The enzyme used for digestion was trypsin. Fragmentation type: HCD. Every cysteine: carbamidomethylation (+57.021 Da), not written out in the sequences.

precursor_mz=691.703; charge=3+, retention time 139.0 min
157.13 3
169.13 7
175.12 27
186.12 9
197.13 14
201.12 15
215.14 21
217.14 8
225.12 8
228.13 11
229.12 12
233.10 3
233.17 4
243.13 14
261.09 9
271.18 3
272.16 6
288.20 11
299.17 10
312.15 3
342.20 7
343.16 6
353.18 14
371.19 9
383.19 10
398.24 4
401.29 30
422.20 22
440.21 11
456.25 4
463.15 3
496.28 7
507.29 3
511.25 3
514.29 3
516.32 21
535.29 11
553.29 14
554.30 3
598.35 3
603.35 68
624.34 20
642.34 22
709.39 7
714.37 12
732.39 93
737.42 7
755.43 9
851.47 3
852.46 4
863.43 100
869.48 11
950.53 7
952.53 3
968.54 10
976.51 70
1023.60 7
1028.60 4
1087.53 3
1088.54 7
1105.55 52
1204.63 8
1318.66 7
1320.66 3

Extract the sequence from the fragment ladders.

The neutral mass of the precursor (m/z 691.703, 3+) is 2072.087 Da.

y series, C-terminal residue first, counted from water plus a proton (19.018):
y1 175.12: +156.10 = R
y2 288.20: +113.08 = L/I
y3 401.29: +113.09 = L/I
y4 516.32: +115.03 = D
y5 603.35: +87.03 = S
y6 732.39: +129.04 = E
y7 863.43: +131.04 = M
y8 976.51: +113.08 = L/I
y9 1105.55: +129.04 = E
y10 1204.63: +99.08 = V
y11 1318.66: +114.03 = N
Going from the last y ion to the whole peptide (MH+): 754.43 = residues not identified by this step

From the N-terminus, the b series, with one proton (1.007) as its origin:
b2 243.13: +242.12 = maybe E + L/I, or K + N; order not shown
b3 371.19: +128.06 = Q
b ion 642.34: +271.15 = residues not identified by this step
b ion 755.43: +113.09 = L/I
b ion 869.48: +114.05 = N
b ion 968.54: +99.06 = V

Together the steps give {242.12}Q{271.15}LNVELMESDLLR, with each open stretch written as its mass. L stands for leucine or isoleucine, which have the same mass.

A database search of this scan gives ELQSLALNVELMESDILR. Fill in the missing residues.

242.12 Da is EL, whose residues add up to 242.127.
271.15 Da is SLA, whose residues add up to 271.153.
Total: 2072.082 Da calculated, 2072.087 Da from the precursor.

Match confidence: almost certain, 99%
Fragment matches: y7 (863.43), y6 (732.39), y8 (976.51), y5 (603.35), y9 (1105.55), y3 (401.29), y1 (175.12), b6 (642.34), y4 (516.32), a2 (215.14), b6-H2O (624.34), internal SL (201.12), b3-H2O (353.18), b2 (243.13), b5-H2O (553.29), y6-H2O (714.37), internal VE (229.12), y2 (288.20), b8 (869.48), internal LN (228.13), b4-H2O (440.21), b9 (968.54), internal ALN (299.17), internal ME (261.09), b7 (755.43), b3 (371.19), y10 (1204.63), b2-H2O (225.12), b7-H2O (737.42), y9-NH3 (1088.54), y11 (1318.66), internal VEL (342.20), b9-H2O (950.53), internal NVE (343.16), internal SLA (272.16), internal ALNV (398.24), internal LNVE (456.25), b8-NH3 (852.46), internal MESD (463.15), y2-NH3 (271.18), b8-H2O (851.47), internal ME-CO (233.10), y9-H2O (1087.53)